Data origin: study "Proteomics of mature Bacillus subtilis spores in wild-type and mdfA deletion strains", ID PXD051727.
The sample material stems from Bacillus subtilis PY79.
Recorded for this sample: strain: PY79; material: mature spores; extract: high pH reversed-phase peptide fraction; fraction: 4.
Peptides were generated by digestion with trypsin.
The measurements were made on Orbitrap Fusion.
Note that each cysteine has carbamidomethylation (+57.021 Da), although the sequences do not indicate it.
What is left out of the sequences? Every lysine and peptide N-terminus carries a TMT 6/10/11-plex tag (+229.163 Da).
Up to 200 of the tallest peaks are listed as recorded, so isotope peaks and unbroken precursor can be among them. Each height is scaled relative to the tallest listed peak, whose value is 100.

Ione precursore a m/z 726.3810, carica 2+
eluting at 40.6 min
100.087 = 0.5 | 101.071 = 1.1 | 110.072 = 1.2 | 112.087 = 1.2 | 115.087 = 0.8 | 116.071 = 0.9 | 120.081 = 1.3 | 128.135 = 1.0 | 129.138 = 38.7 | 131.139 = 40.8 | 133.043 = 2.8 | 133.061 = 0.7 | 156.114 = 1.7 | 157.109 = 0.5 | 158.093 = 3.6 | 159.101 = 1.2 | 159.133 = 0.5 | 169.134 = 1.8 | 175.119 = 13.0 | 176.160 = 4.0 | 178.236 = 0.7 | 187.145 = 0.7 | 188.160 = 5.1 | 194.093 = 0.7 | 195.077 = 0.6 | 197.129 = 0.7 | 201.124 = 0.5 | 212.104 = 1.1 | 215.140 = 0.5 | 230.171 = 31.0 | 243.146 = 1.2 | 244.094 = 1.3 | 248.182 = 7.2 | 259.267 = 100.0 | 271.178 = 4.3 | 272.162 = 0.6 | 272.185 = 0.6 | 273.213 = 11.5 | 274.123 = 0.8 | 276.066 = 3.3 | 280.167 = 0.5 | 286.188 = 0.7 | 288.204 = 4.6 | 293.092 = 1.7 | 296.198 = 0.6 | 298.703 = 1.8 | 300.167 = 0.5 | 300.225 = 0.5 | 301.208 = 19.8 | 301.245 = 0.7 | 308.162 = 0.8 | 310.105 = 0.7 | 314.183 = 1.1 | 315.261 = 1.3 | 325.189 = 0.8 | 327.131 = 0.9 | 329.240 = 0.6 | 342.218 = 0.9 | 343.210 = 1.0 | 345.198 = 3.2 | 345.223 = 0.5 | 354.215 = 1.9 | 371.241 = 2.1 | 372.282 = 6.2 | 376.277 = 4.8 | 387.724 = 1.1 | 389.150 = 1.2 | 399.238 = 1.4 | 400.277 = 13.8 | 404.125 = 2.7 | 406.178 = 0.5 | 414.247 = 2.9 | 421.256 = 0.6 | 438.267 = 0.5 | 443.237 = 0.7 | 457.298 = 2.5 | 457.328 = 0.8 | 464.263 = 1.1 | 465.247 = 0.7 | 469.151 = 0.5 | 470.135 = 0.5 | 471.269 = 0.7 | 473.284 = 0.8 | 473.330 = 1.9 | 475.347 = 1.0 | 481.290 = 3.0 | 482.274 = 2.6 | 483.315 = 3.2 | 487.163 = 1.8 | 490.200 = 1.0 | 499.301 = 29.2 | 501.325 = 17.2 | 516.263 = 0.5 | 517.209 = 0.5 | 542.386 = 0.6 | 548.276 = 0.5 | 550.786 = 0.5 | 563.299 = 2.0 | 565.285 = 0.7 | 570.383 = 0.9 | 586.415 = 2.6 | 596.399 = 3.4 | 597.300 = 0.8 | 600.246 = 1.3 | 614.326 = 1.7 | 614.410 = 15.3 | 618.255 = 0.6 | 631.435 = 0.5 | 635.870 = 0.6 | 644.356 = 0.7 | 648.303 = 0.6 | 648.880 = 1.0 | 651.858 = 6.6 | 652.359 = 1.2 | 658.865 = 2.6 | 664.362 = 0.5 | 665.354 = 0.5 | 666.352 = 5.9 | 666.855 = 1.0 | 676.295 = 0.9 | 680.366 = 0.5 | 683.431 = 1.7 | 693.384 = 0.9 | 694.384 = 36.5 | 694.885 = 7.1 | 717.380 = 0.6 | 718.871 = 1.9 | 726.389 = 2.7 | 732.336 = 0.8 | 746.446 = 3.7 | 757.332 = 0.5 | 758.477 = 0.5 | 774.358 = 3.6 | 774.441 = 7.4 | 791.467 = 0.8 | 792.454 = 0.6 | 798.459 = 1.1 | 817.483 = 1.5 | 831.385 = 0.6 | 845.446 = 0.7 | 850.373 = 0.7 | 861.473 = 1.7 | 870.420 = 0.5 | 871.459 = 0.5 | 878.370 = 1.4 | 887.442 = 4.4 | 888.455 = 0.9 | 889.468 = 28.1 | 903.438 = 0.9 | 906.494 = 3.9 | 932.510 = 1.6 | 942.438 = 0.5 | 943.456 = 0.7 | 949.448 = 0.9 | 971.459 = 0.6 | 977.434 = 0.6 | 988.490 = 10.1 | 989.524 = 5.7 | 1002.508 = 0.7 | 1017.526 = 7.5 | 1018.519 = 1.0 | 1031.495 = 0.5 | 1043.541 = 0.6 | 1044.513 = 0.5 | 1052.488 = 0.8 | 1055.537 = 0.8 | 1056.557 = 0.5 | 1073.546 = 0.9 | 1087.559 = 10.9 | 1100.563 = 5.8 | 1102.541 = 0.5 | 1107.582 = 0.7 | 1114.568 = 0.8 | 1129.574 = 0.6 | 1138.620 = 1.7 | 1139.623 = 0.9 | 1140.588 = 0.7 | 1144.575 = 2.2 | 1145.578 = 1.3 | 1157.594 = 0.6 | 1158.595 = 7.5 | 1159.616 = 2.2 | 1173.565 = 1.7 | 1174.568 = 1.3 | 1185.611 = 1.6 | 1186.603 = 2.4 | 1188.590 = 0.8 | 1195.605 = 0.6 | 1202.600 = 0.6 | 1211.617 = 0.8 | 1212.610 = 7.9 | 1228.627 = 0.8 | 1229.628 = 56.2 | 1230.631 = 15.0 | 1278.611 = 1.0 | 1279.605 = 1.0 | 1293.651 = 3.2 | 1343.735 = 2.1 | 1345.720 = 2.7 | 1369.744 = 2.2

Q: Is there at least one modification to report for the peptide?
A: Yes. On the peptide: oxidation on M8.

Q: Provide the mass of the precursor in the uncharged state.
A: 1450.747 Da, which is the difference m/z − 1.00728 multiplied by 2.

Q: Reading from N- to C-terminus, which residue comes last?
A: R = arginine.

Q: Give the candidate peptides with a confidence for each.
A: AVTLCDQM[Oxidation]IR
Estimated probability: 99%

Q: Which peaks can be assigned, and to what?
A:
mz,ion
101.071,imm(Q)
112.087,imm(R-NH3)
128.135,reporter
129.138,reporter
131.139,reporter
133.043,imm(C(cam))
157.109,y1-H2O
158.093,y1-NH3
175.119,y1
230.171,tag ion
271.178,y2-NH3
273.213,a1
288.204,y2
301.208,b1
371.241,y3-CH4SO
372.282,a2
389.150,internal-LCD
400.277,b2
404.125,internal-CDQ
473.330,a3
483.315,b3-H2O
490.200,internal-TLCD
499.301,y4-CH4SO
501.325,b3
517.209,internal-LCDQ
563.299,y4
586.415,a4
596.399,b4-H2O
614.326,y5-CH4SO
614.410,b4
694.384,p-CH4SO++
694.885,p-CH4SO++ isotope
717.380,p-H2O++
746.446,a5
774.358,y6-CH4SO
774.441,b5
861.473,a6
871.459,b6-H2O
887.442,y7-CH4SO
889.468,b6
988.490,y8-CH4SO
1017.526,b7
1052.488,y8
1087.559,y9-CH4SO
1100.563,b8-CH4SO

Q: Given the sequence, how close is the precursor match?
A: The error is 0.0 ppm relative to the theoretical m/z of 726.3810.

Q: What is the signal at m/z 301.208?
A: What appears at m/z 301.208 is b1, namely the first residue (A), charge 1+.

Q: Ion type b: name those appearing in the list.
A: b1, b2, b3, b4, b5, b6 and b7.

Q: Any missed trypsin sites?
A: No site was missed.